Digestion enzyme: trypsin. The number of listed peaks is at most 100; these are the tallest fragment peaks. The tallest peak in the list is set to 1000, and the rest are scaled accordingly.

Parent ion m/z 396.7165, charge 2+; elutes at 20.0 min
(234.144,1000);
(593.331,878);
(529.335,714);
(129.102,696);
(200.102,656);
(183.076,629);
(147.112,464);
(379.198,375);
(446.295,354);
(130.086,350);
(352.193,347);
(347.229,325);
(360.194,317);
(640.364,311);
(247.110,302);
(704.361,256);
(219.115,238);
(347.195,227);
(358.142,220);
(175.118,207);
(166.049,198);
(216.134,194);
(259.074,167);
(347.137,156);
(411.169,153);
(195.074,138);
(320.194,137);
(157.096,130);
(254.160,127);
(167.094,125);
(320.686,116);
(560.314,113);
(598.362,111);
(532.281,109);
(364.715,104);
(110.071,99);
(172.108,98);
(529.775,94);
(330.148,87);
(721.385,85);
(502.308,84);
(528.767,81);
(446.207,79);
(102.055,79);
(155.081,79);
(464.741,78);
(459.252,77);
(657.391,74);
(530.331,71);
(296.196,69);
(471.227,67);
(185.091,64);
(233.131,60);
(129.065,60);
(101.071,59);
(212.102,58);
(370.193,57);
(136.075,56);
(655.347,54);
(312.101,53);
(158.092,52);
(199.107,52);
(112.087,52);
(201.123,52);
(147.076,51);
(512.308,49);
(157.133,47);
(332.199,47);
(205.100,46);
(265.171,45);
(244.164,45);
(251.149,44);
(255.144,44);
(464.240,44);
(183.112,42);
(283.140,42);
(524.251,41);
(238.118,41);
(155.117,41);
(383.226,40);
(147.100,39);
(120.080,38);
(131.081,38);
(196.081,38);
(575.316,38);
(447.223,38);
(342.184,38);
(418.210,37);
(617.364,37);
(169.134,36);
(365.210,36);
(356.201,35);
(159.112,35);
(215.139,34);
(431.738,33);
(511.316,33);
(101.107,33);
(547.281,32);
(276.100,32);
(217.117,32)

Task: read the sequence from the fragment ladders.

The precursor ion (m/z 396.7165, charge 2+) has a neutral mass of 791.418 Da.

y ions, from the C-terminus, starting at water plus a proton (19.018):
y1 147.112: +128.094 = K
y2 234.144: +87.032 = S
y3 347.229: +113.085 = L/I
y4 446.295: +99.066 = V
y5 593.331: +147.036 = M(+15.99)
y6 721.385: +128.054 = Q
The gap from the last y ion to the whole peptide (MH+) is 71.04, which corresponds to A

b ladder (N-terminus first), start = proton (1.007):
b2 200.102: +199.095 = perhaps A + Q (order unknown)
b3 347.137: +147.035 = M(+15.99)
b4 446.207: +99.070 = V
MH+ - H2O - last b ion: 328.21 = a gap that this step does not resolve

The matched sequence, AQM(+15.99)VLSK, has a theoretical mass of 791.421 Da. The ladders do not distinguish L from I.

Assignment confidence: 0.99
Assignments: {"immonium Q": 101.071, "immonium K": 101.107, "y1-H2O": 129.102, "y1-NH3": 130.086, "y1": 147.112, "a2": 172.108, "b2-NH3": 183.076, "int. LS-H2O": 183.112, "b2": 200.102, "int. LS": 201.123, "y4-NH3 2+": 215.139, "y2-H2O": 216.134, "y2-NH3": 217.117, "int. M(+15.99)V-CO": 219.115, "y2": 234.144, "int. M(+15.99)V": 247.110, "int. QM(+15.99)": 276.100, "b3-CH4SO": 283.140, "b3": 347.137, "y3": 347.229, "y6-H2O 2+": 352.193, "int. M(+15.99)VL": 360.194, "precursor-CH4SO 2+": 364.715, "precursor-CH4SO 2+ iso1": 365.210, "a4": 418.210, "b4": 446.207, "y4": 446.295, "int. M(+15.99)VLS": 447.223, "y5-CH4SO": 529.335, "y5-CH4SO iso1": 530.331, "y5-H2O": 575.316, "y5": 593.331, "y6-CH4SO": 657.391, "y6-NH3": 704.361, "y6": 721.385}